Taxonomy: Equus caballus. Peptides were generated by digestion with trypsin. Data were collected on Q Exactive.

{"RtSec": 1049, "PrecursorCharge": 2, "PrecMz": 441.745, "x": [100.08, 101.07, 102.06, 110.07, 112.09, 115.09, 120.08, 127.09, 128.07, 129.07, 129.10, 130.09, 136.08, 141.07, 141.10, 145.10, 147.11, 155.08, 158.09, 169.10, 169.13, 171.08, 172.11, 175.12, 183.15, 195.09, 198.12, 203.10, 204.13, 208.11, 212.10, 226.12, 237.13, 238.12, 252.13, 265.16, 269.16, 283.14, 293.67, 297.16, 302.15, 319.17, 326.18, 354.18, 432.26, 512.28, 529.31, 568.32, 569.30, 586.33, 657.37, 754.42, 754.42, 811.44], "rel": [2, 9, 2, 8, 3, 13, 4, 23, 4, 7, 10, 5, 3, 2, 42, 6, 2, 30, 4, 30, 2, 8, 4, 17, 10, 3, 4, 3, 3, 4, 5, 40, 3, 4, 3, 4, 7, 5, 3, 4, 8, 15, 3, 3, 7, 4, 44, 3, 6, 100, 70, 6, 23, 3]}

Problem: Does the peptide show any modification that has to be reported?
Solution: The answer is no.

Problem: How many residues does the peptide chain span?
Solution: Peptide length = 9 residues.

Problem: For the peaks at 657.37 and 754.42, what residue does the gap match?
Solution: The spacing comes out at 97.05. That corresponds to proline (P), residue mass 97.05.

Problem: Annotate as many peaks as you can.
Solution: 175.12 is y1; 586.33 is y5; 293.67 is y5++; 657.37 is y6; 754.42 is y7; 129.07 is b2; 226.12 is b3; 297.16 is b4; 158.09 is y1-NH3; 568.32 is y5-H2O; 569.30 is y5-NH3; 208.11 is b3-H2O; 101.07 is a2; 198.12 is a3; 269.16 is a4; 127.09 is int(PG-CO); 141.10 is int(AP-CO); 155.08 is int(PG); 169.10 is int(AP); 102.06 is E immonium; 112.09 is R-NH3 immonium

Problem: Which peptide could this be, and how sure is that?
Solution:
* GAPAEPGKR, very likely, 90%